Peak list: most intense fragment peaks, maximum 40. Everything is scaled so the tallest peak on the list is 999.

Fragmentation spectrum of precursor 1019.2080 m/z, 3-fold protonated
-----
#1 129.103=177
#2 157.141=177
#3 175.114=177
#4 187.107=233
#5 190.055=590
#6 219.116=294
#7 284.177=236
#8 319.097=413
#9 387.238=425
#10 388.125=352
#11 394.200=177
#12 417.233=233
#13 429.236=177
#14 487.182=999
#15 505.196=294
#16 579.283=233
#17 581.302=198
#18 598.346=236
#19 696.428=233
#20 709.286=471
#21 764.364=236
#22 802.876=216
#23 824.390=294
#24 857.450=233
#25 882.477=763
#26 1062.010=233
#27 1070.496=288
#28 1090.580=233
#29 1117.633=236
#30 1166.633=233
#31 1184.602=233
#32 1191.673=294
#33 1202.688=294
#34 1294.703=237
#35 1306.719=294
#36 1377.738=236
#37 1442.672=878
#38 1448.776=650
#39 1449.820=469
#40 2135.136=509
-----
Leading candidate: (+42.01)-M(+15.99)ESVFGLVGNGFVIVAADTSAVHSILVHK
Estimated probability: 0.90
PTMs: acetylation on the N-terminus and oxidation on M1
Chemical formula: C138H219N35O41S
Intensity explained: 49%
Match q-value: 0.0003
Protein match: Proteasome subunit beta (E5676_scaffold434G00590, A0A5D3D072)
Location: 1-29
Precursor neutral mass: 3054.602 Da
Residues the ladder does not order: S3-V4, G9-V15, T19-H23, S24-V27, H28-K29
Explained peaks: y2 = 284.177, y6 = 696.428, y11 = 1191.673, y12 = 1306.719, y13 = 1377.738, y14 = 1448.776, y21 = 2135.136, y22 2+ = 1117.633, y24 2+ = 1202.688, b1 = 190.055, b2 = 319.097, b4 = 505.196, b6 = 709.286, y1-H2O = 129.103, b3-H2O = 388.125, b4-H2O = 487.182, internal SV = 187.107

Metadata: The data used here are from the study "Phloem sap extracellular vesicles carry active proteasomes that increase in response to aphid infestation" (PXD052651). Source organism: Cucumis melo var. momordica. Sample details: material: phloem sap extracellular vesicles. Digestion was done with trypsin. Note that the instrument was TripleTOF 5600.